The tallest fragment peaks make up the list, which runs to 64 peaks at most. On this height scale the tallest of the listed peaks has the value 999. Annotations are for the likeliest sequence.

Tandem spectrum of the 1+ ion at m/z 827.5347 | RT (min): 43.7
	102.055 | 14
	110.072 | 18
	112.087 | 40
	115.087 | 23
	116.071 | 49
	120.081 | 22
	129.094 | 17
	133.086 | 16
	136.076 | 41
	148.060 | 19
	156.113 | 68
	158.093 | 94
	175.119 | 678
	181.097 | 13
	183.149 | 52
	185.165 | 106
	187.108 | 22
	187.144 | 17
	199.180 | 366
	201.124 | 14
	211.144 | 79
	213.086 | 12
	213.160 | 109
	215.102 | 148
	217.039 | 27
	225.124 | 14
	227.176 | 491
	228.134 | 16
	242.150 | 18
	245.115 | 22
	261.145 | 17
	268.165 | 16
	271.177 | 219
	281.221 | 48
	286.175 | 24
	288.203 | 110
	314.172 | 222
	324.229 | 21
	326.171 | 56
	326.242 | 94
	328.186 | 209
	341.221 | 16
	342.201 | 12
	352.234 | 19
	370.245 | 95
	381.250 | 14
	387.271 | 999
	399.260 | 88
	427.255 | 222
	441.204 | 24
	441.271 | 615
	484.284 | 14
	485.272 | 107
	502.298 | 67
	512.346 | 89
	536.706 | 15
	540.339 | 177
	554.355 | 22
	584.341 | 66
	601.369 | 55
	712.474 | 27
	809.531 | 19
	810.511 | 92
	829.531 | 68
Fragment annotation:
- 175.119: y1 +R
- 288.203: y2 +I
- 387.271: y3 +V
- 502.298: y4 +D
- 601.369: y5 +V
- 227.176: b2 +LI
- 326.242: b3 +V
- 441.271: b4 +D
- 540.339: b5 +V
- 484.284: y4-H2O
- 485.272: y4-NH3
- 584.341: y5-NH3
- 199.180: a2
- 512.346: a5
- 809.531: precursor-H2O
- 810.511: precursor-NH3
- 185.165: int IV-CO
- 187.108: int VD-CO
- 213.160: int IV
- 215.102: int VD
- 314.172: int VDV
- 328.186: int IVD
- 427.255: int IVDV
- 112.087: R-NH3 immonium
Assignment: LIVDVIR
Posterior probability: 95%
Modified residues: none
Chemical formula: C38H70N10O10
Error: -0.3 ppm
Source protein: Ras GTPase-activating-like protein IQGAP1 (Iqgap1, Q9JKF1)
Organism: Mus musculus

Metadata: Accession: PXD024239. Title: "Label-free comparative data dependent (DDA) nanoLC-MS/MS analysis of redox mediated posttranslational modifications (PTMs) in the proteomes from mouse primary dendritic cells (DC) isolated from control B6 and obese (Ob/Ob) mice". The sample comes from Mus musculus. Proteolytic enzyme: trypsin. Instrument for these spectra: Q Exactive HF.